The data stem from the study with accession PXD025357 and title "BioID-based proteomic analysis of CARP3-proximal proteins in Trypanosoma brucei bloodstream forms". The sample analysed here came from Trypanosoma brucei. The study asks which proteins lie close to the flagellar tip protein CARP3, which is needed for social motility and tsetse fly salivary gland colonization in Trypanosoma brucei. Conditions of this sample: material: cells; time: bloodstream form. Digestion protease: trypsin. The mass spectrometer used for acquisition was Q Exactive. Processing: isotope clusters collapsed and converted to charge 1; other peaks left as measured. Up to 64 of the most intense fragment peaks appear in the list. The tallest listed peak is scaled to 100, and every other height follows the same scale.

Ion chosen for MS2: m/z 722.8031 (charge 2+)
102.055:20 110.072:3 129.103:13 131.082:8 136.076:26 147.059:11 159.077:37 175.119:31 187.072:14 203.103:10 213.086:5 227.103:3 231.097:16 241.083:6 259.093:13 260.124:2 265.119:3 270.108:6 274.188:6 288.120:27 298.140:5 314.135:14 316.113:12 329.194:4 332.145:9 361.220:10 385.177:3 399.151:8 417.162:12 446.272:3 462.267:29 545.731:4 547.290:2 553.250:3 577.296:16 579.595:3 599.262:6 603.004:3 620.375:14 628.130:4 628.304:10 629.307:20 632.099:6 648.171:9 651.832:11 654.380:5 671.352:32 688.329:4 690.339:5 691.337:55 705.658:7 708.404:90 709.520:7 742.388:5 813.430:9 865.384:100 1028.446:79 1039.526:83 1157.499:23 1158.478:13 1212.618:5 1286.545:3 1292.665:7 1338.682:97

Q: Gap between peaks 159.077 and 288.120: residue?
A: The distance between the peaks is 129.043, which fits the residue mass of glutamate (E), 129.043.

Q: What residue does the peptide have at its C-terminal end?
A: R, arginine.

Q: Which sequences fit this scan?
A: TGEEYC[Propionamide]NDTSVR - 90%

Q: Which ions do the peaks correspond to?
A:
immonium E: 102.055
a2: 131.082
immonium Y: 136.076
b2: 159.077
y1: 175.119
int. GE: 187.072
int. EE-CO: 231.097
int. EE-H2O: 241.083
int. EE: 259.093
a3: 260.124
b3-H2O: 270.108
y2: 274.188
b3: 288.120
int. GEE: 316.113
y3: 361.220
b4-H2O: 399.151
b4: 417.162
y4: 462.267
y5: 577.296
y6: 691.337
y7: 865.384
y8: 1028.446
y9: 1157.499
y10: 1286.545

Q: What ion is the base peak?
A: Assignment for m/z 865.384: y7, i.e. the last 7 residues (CNDTSVR), charge 1+.

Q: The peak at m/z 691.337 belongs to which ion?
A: The ion y6 accounts for m/z 691.337: the last 6 residues (NDTSVR), charge 1+.

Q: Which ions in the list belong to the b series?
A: b2, b3 and b4.